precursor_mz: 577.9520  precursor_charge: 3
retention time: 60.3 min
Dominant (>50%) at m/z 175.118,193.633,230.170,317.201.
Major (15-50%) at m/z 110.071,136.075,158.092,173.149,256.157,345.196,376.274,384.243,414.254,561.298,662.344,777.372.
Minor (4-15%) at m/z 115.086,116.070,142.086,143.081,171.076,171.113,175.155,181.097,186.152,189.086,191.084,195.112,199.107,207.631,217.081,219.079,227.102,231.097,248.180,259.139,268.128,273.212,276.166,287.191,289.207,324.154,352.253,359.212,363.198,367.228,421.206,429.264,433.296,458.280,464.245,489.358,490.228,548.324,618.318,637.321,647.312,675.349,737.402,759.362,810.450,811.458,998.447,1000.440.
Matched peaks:
mz,ion
175.118,y1 +R
276.166,y2 +T
363.198,y3 +S
464.245,y4 +T
561.298,y5 +P
662.344,y6 +T
777.372,y7 +D
317.201,b1 +[TMT6plex]-S
414.254,b2 +P
737.402,b5 +PPE
158.092,y1-17
259.139,y2-17
759.362,y7-18
289.207,a1
324.154,internal PPE
421.206,internal PPPE
230.170,tag ion
Peptide: [TMT6plex]-SPPPESMDTPTSTR
Certainty: 0.99
Formula: C69[13C]4H119N18[15N]O27S | Share of listed intensity explained: 40% | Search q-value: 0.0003 | Protein match: Proliferation marker protein Ki-67 (MKI67, P46013) | Residues: 2105-2118 | Observed mass: 1730.834 Da

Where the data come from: The sample analysed here came from Homo sapiens. Conditions of this sample: strain: HuCCT1; material: biliary tract cancer cells; extract: whole proteome. Proteolysis: trypsin. The mass spectrometer used for acquisition was Q Exactive.